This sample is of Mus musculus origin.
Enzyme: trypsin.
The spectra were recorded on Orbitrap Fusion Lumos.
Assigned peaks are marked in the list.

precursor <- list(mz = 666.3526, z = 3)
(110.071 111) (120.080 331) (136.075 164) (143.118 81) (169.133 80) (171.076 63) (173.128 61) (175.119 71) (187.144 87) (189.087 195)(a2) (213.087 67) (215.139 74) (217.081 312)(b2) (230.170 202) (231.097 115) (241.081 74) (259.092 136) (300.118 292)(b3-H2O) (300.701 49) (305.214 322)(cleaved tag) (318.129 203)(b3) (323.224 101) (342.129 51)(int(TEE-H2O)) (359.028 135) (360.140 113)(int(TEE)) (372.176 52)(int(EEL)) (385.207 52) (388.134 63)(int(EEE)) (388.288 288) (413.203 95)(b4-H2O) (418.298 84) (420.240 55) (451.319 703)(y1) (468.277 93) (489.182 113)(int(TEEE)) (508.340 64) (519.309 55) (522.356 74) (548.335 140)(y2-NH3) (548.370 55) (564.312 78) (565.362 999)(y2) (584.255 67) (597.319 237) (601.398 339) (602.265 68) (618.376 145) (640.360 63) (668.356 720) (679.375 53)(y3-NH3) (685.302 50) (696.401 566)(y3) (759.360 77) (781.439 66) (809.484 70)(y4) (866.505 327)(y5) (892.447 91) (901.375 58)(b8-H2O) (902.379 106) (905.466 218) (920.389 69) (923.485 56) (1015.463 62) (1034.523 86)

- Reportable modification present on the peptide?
  Yes. On the peptide: a TMTpro tag on K15.

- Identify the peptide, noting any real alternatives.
  1. SETITEEELVGLMNK(tmtpro), probability 99%

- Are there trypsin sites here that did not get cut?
  The peptide contains none.